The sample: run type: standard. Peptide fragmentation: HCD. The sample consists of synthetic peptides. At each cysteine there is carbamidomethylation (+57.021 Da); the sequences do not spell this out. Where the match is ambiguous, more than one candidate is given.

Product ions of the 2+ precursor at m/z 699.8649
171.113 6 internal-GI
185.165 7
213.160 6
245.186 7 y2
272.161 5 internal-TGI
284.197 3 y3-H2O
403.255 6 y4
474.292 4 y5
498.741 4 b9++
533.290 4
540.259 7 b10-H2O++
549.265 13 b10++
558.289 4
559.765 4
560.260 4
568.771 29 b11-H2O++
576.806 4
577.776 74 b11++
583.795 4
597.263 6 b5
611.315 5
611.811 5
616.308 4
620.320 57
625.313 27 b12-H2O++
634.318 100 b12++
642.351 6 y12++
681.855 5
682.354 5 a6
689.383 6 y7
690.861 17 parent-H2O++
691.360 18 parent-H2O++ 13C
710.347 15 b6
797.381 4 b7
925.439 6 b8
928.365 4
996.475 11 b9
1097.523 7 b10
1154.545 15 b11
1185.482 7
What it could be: {"DSKEHLSQATGIL": "confident, 99%"}
Chemical formula: C59H99N17O22
Matched intensity: 77%
Bonds covered: 9 of 12
Observed mass: 1397.715 Da